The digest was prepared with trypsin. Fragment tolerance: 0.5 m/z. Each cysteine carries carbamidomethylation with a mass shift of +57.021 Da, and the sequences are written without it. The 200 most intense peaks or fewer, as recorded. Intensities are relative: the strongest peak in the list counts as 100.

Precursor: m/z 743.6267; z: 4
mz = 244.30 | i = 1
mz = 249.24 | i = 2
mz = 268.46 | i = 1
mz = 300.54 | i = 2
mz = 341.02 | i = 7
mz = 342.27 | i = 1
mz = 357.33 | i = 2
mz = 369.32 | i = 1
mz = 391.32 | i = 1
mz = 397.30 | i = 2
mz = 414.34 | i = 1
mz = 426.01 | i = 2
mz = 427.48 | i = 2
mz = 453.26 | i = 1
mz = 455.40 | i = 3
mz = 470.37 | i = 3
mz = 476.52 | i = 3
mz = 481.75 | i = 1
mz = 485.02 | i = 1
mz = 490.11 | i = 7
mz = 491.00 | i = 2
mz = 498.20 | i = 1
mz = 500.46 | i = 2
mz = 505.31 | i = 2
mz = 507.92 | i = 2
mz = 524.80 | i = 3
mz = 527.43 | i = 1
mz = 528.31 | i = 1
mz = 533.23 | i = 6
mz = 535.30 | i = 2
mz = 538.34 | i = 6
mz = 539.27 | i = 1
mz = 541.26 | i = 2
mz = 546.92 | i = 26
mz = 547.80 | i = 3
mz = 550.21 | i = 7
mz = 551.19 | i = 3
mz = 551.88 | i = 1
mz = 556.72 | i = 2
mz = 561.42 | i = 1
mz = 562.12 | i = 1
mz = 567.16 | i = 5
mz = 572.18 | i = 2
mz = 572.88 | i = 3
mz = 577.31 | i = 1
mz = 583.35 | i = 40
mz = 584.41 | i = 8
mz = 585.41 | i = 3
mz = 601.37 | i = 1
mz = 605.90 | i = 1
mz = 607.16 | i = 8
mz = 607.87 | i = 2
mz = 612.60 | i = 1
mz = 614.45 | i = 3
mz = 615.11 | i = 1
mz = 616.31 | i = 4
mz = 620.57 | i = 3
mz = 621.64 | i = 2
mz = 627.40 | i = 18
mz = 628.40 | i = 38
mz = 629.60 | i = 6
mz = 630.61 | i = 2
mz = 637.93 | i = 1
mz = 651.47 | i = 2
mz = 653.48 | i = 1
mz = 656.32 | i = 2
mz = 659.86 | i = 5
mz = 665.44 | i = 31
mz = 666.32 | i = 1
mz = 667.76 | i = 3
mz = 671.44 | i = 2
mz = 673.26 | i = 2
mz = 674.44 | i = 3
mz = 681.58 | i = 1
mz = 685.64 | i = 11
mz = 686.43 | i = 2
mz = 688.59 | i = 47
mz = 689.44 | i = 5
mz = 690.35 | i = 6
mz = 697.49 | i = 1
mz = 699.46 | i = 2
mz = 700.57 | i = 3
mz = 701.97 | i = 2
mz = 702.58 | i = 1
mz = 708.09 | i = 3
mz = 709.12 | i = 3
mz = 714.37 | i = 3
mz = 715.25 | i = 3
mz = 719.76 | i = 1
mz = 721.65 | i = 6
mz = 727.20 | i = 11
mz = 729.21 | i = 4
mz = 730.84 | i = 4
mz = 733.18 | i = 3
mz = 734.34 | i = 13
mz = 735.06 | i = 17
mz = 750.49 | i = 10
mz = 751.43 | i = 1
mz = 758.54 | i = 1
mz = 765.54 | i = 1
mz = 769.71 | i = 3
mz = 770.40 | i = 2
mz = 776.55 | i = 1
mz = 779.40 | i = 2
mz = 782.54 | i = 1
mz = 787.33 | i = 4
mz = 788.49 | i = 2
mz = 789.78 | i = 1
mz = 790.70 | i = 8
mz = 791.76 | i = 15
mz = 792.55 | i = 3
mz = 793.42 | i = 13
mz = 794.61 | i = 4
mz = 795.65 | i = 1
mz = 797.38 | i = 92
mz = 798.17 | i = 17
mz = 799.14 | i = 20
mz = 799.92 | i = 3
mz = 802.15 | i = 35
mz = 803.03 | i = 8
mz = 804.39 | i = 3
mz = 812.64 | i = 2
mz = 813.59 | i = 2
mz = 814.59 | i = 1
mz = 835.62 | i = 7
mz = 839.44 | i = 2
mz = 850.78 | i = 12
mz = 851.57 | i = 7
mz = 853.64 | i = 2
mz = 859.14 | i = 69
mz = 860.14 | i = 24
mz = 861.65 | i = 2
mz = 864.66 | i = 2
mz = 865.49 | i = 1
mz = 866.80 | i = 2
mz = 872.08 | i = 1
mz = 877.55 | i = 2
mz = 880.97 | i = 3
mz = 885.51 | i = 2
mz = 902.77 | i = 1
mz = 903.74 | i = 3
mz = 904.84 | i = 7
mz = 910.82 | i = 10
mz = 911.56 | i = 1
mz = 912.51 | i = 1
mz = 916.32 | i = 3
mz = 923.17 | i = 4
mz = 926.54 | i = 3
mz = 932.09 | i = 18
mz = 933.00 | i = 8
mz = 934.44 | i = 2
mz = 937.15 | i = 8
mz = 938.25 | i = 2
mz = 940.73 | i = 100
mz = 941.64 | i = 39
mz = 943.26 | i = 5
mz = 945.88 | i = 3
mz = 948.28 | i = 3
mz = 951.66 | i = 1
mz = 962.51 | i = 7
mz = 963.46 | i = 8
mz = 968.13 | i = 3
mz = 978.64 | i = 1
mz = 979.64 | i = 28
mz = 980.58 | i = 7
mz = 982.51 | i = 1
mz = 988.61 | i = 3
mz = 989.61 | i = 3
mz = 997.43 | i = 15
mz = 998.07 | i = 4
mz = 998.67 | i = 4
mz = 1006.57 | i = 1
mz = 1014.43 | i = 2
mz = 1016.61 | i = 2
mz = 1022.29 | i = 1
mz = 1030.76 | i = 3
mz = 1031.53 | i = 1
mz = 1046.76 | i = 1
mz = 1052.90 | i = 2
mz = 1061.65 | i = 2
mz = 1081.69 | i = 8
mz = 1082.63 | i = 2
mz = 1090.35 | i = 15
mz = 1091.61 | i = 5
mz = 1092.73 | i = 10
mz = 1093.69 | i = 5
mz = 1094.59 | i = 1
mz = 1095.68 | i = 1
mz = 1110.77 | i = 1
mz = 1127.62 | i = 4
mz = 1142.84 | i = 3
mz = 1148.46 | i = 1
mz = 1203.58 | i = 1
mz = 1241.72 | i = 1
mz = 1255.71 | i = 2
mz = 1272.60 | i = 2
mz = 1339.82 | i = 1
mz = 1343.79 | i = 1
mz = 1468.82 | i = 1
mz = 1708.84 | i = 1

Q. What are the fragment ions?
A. y4 = 538.34, y6 = 750.49, y10(2+) = 607.16, y11(2+) = 688.59, y13(2+) = 802.15, y14(2+) = 859.14, y15(2+) = 940.73, y15(3+) = 627.40, y16(2+) = 997.43, y16(3+) = 665.44, y18(2+) = 1090.35, y18(3+) = 727.20, y20(3+) = 797.38, b4 = 470.37, b5 = 583.35, b9 = 979.64, b10 = 1092.73, b10(2+) = 546.92, b11(2+) = 628.40, b12(2+) = 685.64, b14(2+) = 799.14, b16(2+) = 937.15, y3-H2O = 357.33, b8 or y14-NH3(2+) = 850.78, y4 13C = 539.27, b5 13C = 584.41, y6 13C = 751.43, b9 13C = 980.58, b10 13C = 1093.69

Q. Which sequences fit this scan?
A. KDPEIPLGELYNNIYIHPDPDYTVR
Assignment confidence: 99%

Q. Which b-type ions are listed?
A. b4, b5, b9, b10, b11, b12, b14 and b16.

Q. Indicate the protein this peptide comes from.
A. pyruvate dehydrogenase (acetyl-transferring) (CGI_10004181, K1QI11), residues 412 to 436 (not unique: other genes encoding it, 6).

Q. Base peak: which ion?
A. m/z 940.73 corresponds to y15(2+), i.e. the last 15 residues (YNNIYIHPDPDYTVR), charge 2+.

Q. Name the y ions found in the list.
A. y4, y6, y10, y11, y13, y14, y15, y16, y18 and y20.